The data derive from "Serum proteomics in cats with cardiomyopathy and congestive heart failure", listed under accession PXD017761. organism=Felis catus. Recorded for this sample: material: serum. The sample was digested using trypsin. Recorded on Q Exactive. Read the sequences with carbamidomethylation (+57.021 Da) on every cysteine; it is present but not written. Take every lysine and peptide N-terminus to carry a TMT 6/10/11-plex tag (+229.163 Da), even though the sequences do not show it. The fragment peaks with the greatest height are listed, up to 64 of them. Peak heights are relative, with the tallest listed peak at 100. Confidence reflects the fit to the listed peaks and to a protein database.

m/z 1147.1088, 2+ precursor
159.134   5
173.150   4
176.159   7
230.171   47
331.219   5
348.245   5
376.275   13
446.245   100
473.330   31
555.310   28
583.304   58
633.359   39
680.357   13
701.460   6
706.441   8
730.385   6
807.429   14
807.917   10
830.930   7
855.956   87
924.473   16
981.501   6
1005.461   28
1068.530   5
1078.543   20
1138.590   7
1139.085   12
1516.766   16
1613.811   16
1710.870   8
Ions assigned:
230.171 → cleaved tag
331.219 → b1
376.275 → y1
446.245 → b2
473.330 → y2
555.310 → a3
583.304 → b3
633.359 → y3
680.357 → b4
706.441 → internal PPGPK
807.429 → y10^2
830.930 → b11^2
855.956 → y11^2
1005.461 → y6
1138.590 → p-NH3^2
1139.085 → p-NH3^2+i
First choice: TDHPPGPKPCDCPK [0.99]
Chemical formula: C91[13C]12H164N23[15N]3O28S2; Monoisotopic mass: 2292.1963 Da; Mass error: +2.9 ppm; Share of listed intensity explained: 80%; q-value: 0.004; Precursor neutral mass: 2292.203 Da